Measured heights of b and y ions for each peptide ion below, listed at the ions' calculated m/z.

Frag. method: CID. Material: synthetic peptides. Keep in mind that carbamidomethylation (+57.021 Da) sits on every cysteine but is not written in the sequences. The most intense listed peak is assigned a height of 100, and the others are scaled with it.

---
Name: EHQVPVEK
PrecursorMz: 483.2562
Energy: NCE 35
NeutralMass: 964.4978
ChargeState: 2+
Mz: [147.113, 267.109, 276.155, 375.224, 395.167, 418.735, 472.277, 494.236, 571.345, 690.357, 699.404, 819.400]
h: [4.0, 34.0, 4.0, 1.0, 13.0, 24.0, 100.0, 8.0, 36.0, 2.0, 69.0, 6.0]
label: ["y1", "b2", "y2", "y3", "b3", "y7^2", "y4", "b4", "y5", "b6", "y6", "b7"]

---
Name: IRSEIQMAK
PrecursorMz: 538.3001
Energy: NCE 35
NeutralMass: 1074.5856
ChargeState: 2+
Mz: [218.150, 243.637, 270.192, 300.179, 349.190, 357.224, 364.208, 403.707, 429.729, 465.247, 477.249, 481.758, 486.267, 590.333, 599.351, 719.376, 727.410, 806.408, 858.450, 929.487]
h: [18.5, 7.4, 7.4, 3.7, 22.2, 3.7, 16.7, 3.7, 66.7, 11.1, 9.3, 7.4, 31.5, 16.7, 24.1, 5.6, 72.2, 24.1, 62.9, 100.0]
label: ["y2", "b4^2", "b2", "b5^2", "y3", "b3", "b6^2", "y7^2", "b7^2", "b8^2", "y4", "y8^2", "b4", "y5", "b5", "y6", "b6", "y7", "b7", "b8"]

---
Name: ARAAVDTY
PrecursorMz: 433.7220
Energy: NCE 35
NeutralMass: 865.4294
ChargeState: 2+
Mz: [182.081, 228.146, 235.148, 283.129, 292.661, 343.185, 370.220, 398.156, 469.288, 497.224, 584.315, 639.298, 685.363]
h: [52.0, 3.0, 1.0, 20.0, 1.0, 19.0, 8.0, 20.0, 38.0, 3.0, 23.0, 4.0, 100.0]
label: ["y1", "b2", "b5^2", "y2", "b6^2", "b7^2", "b4", "y3", "b5", "y4", "b6", "y6", "b7"]

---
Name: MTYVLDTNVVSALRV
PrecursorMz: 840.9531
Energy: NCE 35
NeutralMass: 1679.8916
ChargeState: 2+
Mz: [274.187, 387.271, 396.159, 429.264, 458.309, 495.227, 545.341, 608.311, 643.377, 644.409, 723.338, 724.909, 743.477, 775.433, 782.414, 824.386, 857.520, 938.429, 958.568, 1037.497, 1073.595, 1136.566, 1186.679, 1223.598, 1285.747, 1294.635, 1407.719, 1448.811]
h: [17.0, 8.0, 6.0, 2.0, 17.0, 16.0, 77.0, 13.0, 2.0, 36.0, 14.0, 17.0, 11.0, 1.0, 100.0, 8.0, 18.0, 5.0, 22.0, 22.0, 57.0, 40.0, 44.0, 10.0, 9.0, 6.0, 29.0, 2.0]
label: ["y2", "y3", "b3", "y8^2", "y4", "b4", "y5", "b5", "y12^2", "y6", "b6", "y13^2", "y7", "y14^2", "b14^2", "b7", "y8", "b8", "y9", "b9", "y10", "b10", "y11", "b11", "y12", "b12", "b13", "y13"]

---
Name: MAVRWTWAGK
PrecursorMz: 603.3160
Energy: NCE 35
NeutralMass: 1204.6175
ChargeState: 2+
Mz: [203.085, 204.134, 275.171, 302.153, 373.194, 452.743, 458.254, 461.251, 466.234, 501.753, 502.277, 530.263, 537.796, 562.298, 644.334, 745.381, 748.378, 904.479, 931.461, 1002.498, 1003.547, 1059.519, 1074.584]
h: [3.0, 26.0, 23.0, 4.0, 3.0, 9.0, 21.0, 26.0, 4.0, 2.0, 19.0, 12.0, 20.0, 17.0, 12.0, 32.0, 18.0, 13.0, 49.0, 100.0, 53.0, 59.0, 7.0]
label: ["b2", "y2", "y3", "b3", "b6^2", "y7^2", "b4", "y4", "b7^2", "b8^2", "y8^2", "b9^2", "y9^2", "y5", "b5", "b6", "y6", "y7", "b7", "b8", "y8", "b9", "y9"]

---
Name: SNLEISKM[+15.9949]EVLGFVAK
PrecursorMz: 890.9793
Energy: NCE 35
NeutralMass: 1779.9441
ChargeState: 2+
Mz: [315.166, 317.218, 444.209, 464.287, 521.308, 557.293, 569.320, 574.287, 612.836, 630.829, 634.392, 644.325, 659.340, 669.378, 732.874, 733.461, 772.420, 782.408, 790.442, 817.927, 847.463, 862.503, 919.455, 1009.539, 1048.498, 1137.634, 1147.566, 1224.666, 1260.650, 1317.672, 1337.750, 1464.740, 1466.792, 1563.809, 1634.846]
h: [20.0, 20.0, 40.0, 20.0, 50.0, 30.0, 20.0, 20.0, 10.0, 30.0, 60.0, 30.0, 30.0, 30.0, 30.0, 70.0, 30.0, 10.0, 70.0, 40.0, 90.0, 100.0, 10.0, 60.0, 30.0, 50.0, 30.0, 100.0, 30.0, 20.0, 60.0, 30.0, 20.0, 20.0, 10.0]
label: ["b3", "y3", "b4", "y4", "y5", "b5", "y10^2", "b10^2", "y11^2", "b11^2", "y6", "b6", "b12^2", "y12^2", "b13^2", "y7", "b7", "b14^2", "y14^2", "b15^2", "y15^2", "y8", "b8", "y9", "b9", "y10", "b10", "y11", "b11", "b12", "y12", "b13", "y13", "b14", "b15"]

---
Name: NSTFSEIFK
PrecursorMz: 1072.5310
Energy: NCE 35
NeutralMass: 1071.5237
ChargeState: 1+
Mz: [407.265, 450.198, 536.308, 537.230, 623.340, 666.273, 770.408, 779.357, 871.456, 926.425, 958.488]
h: [65.2, 12.0, 38.0, 8.7, 100.0, 55.4, 76.1, 69.6, 66.3, 30.4, 44.6]
label: ["y3", "b4", "y4", "b5", "y5", "b6", "y6", "b7", "y7", "b8", "y8"]